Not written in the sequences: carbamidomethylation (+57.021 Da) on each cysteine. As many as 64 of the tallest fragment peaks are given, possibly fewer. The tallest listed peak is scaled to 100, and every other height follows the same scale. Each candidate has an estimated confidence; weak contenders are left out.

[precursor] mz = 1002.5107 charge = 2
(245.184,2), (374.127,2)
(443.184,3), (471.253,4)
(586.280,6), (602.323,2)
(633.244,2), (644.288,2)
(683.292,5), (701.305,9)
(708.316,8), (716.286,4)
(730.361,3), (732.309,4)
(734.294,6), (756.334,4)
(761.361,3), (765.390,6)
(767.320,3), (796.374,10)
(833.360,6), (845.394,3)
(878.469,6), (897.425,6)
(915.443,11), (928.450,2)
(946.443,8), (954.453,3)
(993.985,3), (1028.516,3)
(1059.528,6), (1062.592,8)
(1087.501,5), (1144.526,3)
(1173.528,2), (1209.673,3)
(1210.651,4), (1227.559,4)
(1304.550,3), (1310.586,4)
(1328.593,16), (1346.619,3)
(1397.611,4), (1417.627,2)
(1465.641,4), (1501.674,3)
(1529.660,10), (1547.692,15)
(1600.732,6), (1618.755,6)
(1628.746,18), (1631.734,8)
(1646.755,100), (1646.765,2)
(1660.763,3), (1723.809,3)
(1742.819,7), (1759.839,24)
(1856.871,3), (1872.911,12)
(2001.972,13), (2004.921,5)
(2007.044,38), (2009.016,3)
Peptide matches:
  VATAQDDITGDGTTSNVLII (high, 99%)
Modifications: none
Elemental formula: C84H142N22O34
Matched intensity: 57%
Bond coverage: 11 of 19
Protein match: T-complex protein 1 subunit zeta (Cct6a, P80317)
Matched peaks: 245.184 -> y2, 471.253 -> b5, 586.280 -> b6, 683.292 -> b7-H2O, 701.305 -> b7, 796.374 -> b8-H2O, 897.425 -> b9-H2O, 915.443 -> b9, 954.453 -> b10-H2O, 993.985 -> prec-NH3++, 1087.501 -> b11, 1144.526 -> b12, 1227.559 -> b13-H2O, 1328.593 -> b14-H2O, 1346.619 -> b14, 1529.660 -> b16-H2O, 1547.692 -> b16, 1618.755 -> a17, 1628.746 -> b17-H2O, 1646.755 -> b17, 1742.819 -> b18-NH3, 1759.839 -> b18, 1872.911 -> b19

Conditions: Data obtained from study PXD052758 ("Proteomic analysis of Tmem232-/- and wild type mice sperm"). Sample: Mus musculus. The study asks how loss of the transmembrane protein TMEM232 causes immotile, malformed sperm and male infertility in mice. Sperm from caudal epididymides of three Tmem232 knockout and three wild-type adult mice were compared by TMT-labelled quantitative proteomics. Sample details: material: sperm from caudal epididymis; time: 8 weeks old; multiplexed genotypes: Tmem232 knockout and wild type. Enzymatic digestion was performed using trypsin. Analysis was carried out on timsTOF Pro. Fragment m/z values are singly charged equivalents where a charge could be assigned, and as recorded otherwise.